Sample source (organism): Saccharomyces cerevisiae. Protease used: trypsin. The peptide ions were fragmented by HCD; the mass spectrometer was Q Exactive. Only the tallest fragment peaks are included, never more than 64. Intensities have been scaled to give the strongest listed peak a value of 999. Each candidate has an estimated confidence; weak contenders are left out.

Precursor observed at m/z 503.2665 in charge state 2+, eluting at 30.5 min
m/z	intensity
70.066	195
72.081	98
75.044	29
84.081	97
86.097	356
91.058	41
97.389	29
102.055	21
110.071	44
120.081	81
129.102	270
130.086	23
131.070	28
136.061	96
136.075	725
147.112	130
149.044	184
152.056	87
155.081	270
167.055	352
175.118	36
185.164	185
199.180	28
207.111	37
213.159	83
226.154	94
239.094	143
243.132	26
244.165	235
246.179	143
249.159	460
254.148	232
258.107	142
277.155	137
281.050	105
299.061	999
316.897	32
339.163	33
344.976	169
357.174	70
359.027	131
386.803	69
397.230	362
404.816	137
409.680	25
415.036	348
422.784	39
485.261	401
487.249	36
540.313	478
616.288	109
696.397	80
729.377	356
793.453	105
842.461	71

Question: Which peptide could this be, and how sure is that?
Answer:
* YLLENEPK (confidence 99%)

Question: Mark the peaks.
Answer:
147.11: y1+
244.17: y2+
487.25: y4+
616.29: y5+
729.38: y6+
842.46: y7+
277.16: b2+
129.10: y1-H2O+
130.09: y1-NH3+
226.15: y2-H2O+
249.16: a2+
339.16: internal LEN-H2O
357.17: internal LEN
70.07: immonium P
84.08: immonium K-NH3
86.10: immonium L/I
102.06: immonium E
136.08: immonium Y

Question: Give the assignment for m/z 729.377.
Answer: That peak, m/z 729.377, is y6+: the last 6 residues (LENEPK), charge 1+.

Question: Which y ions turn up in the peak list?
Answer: y1, y2, y4, y5, y6 and y7.